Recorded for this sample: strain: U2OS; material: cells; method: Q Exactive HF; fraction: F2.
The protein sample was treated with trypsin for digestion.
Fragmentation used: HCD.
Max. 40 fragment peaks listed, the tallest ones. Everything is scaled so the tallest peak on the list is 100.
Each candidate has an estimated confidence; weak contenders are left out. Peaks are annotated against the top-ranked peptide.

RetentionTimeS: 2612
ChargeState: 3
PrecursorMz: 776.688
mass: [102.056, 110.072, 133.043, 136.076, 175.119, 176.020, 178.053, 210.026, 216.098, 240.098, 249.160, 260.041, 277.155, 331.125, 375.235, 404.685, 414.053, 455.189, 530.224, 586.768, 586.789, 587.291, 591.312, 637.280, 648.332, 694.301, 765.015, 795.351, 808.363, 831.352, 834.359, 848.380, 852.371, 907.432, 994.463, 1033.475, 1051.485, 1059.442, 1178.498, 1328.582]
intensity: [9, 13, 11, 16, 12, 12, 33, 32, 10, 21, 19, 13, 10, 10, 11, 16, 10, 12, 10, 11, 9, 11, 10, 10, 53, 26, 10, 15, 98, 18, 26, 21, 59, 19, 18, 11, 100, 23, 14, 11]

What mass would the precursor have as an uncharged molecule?
The neutral mass is 2327.042 Da, from (m/z − 1.00728) × 3.

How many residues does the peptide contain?
Length: 21 residues.

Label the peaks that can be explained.
- imm E, 102.056
- imm C(cam), 133.043
- imm Y, 136.076
- y1, 175.119
- a2, 249.160
- b2, 277.155
- int(SEN), 331.125
- y3, 375.235
- y7++, 404.685
- y5, 591.312
- y6, 648.332
- y7, 808.363
- b7-NH3, 831.352
- b7, 848.380
- y8, 907.432
- y9, 994.463
- y10-H2O, 1033.475
- y10, 1051.485
- b10, 1178.498

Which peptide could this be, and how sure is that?
LYNEDNVSENVGSVC(+57.02)GTDLSR
Assignment confidence: very high, 99%
Close rivals: -

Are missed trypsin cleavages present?
Count: 0.

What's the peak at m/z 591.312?
For m/z 591.312, the assignment is y5: the last 5 residues (TDLSR), charge 1+.

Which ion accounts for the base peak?
Ion y10 is the peak at m/z 1051.485: the last 10 residues (GSVCGTDLSR), charge 1+.